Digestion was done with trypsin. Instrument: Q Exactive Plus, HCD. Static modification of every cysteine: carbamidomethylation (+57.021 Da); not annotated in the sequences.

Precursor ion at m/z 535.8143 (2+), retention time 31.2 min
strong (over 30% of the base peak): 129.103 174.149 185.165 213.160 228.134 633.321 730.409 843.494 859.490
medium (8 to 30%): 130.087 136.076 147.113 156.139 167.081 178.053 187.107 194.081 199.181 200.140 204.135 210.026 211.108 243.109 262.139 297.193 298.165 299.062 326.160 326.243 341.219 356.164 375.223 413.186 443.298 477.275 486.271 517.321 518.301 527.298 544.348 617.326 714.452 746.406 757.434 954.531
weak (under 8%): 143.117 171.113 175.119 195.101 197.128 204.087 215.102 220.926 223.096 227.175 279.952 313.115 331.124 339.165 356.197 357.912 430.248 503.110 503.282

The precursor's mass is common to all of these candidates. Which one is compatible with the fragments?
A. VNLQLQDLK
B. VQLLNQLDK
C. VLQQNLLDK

Candidate B: VQLLNQLDK. b and y ions matched in the spectrum: 4 for A, 9 for B and 7 for C.

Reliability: 99%
Interpreted peaks:
y1 147.113
y2 262.139
y3 375.223
y4 503.282
y5 617.326
y6 730.409
y7 843.494
b2 228.134
b3 341.219
y1-H2O 129.103
y1-NH3 130.087
y8-NH3 954.531
y8-H2O²⁺ 477.275
b2-NH3 211.108
a2 200.140
precursor-NH3²⁺ 527.298